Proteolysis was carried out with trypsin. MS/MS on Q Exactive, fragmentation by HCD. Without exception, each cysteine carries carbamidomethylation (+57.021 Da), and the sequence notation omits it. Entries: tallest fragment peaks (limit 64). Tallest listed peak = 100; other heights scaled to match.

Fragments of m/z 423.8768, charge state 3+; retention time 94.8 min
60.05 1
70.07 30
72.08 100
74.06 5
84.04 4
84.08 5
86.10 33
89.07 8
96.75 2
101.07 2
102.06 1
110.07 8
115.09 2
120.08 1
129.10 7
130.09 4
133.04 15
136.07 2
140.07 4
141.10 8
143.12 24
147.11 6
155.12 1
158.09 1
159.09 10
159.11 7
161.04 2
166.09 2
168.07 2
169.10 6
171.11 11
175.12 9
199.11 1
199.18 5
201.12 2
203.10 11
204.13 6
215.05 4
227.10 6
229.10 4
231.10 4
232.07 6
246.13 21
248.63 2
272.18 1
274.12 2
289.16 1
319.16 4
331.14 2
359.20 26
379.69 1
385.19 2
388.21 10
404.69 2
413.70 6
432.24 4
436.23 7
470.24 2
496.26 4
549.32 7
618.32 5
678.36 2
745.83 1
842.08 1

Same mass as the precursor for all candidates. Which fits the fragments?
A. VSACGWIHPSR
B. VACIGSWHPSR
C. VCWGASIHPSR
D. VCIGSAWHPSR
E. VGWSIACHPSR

Choose B, VACIGSWHPSR.

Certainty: 0.99
Peak identities:
| m/z | ion |
|---|---|
| 60.05 | imm. S |
| 70.07 | imm. P |
| 72.08 | imm. V |
| 86.10 | imm. L/I |
| 110.07 | imm. H |
| 133.04 | imm. C(cam) |
| 143.12 | a2 |
| 158.09 | y1-NH3 |
| 159.09 | imm. W |
| 171.11 | b2 |
| 175.12 | y1 |
| 232.07 | int. AC |
| 246.13 | int. CI-CO |
| 248.63 | y4++ |
| 274.12 | int. CI |
| 331.14 | b3 |
| 359.20 | y3 |
| 385.19 | y6++ |
| 404.69 | y7-H2O++ |
| 413.70 | y7++ |
| 470.24 | y8++ |
| 496.26 | y4 |